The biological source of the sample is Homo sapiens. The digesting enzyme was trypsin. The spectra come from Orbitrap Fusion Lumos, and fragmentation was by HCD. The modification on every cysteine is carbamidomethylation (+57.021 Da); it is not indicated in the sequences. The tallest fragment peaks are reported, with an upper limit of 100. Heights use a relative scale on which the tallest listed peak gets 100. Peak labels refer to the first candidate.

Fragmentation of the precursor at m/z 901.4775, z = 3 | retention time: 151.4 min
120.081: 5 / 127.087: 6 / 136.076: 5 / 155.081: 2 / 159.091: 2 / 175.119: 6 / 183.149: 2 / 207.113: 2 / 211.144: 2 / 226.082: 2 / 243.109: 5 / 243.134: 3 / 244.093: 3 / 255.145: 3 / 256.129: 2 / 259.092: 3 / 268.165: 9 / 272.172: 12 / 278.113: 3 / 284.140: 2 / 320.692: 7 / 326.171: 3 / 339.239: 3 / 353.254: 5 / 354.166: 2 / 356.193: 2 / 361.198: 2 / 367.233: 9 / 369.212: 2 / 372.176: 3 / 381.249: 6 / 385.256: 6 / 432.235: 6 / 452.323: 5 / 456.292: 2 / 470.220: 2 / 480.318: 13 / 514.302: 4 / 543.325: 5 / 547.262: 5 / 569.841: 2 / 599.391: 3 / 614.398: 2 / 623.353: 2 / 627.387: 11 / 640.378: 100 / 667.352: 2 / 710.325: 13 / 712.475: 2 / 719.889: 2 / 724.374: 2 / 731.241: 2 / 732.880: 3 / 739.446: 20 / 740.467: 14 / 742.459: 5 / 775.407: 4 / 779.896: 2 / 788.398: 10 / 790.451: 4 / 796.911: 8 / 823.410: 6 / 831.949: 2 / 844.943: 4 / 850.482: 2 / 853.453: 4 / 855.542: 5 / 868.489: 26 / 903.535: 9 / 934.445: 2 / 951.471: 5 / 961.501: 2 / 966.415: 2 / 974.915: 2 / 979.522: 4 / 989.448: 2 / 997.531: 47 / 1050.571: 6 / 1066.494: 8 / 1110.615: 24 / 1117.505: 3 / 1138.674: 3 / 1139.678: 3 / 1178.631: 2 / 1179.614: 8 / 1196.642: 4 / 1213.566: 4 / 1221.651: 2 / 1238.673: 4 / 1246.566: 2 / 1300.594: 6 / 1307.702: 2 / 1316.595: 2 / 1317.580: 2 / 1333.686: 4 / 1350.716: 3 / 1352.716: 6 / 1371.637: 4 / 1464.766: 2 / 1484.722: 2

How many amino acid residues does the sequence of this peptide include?
The peptide is 23 residues long.

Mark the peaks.
175.119: y1 +R | 272.172: y2 +P | 385.256: y3 +L | 456.292: y4 +A | 543.325: y5 +S | 640.378: y6 +P | 320.692: y6²⁺ | 739.446: y7 +V | 868.489: y8 +E | 997.531: y9 +E | 1110.615: y10 +L | 1238.673: y11 +Q | 1352.716: y12 +N | 211.144: b2 +LP | 268.165: b3 +G | 381.249: b4 +L | 480.318: b5 +V | 627.387: b6 +F | 740.467: b7 +L | 903.535: b8 +Y | 1050.571: b9 +M(ox) | 1179.614: b10 +E | 1350.716: b11 +K(carb) | 1464.766: b12 +N | 732.880: b12²⁺ | 796.911: b13²⁺ +Q | 853.453: b14²⁺ +L | 255.145: y2-NH3 | 623.353: y6-NH3 | 850.482: y8-H2O | 979.522: y9-H2O | 1221.651: y11-NH3 | 1333.686: b11-NH3 | 667.352: b11-NH3²⁺ | 724.374: b12-NH3²⁺ | 788.398: b13-NH3²⁺ | 844.943: b14-NH3²⁺ | 183.149: a2 | 353.254: a4 | 452.323: a5 | 599.391: a6 | 712.475: a7 | 127.087: PG-CO internal | 155.081: PG internal | 243.109: NQ internal | 243.134: LE internal | 256.129: PSA internal | 259.092: EE internal | 326.171: EVP internal | 354.166: LEE-H2O internal | 356.193: NQL internal | 367.233: PGLV internal | 369.212: PSAL internal | 372.176: LEE internal | 514.302: PGLVF internal | 120.081: F immonium | 136.076: Y immonium

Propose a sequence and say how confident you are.
- LPGLVFLYM(ox)EK(carb)NQLEEVPSALPR [fairly high, 90%]

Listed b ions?
b2, b3, b4, b5, b6, b7, b8, b9, b10, b11, b12, b13 and b14.

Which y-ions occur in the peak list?
y1, y2, y3, y4, y5, y6, y7, y8, y9, y10, y11 and y12.

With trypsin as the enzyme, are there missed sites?
None were missed.

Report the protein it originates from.
Prolargin (PRELP, P51888), residues 149 to 171.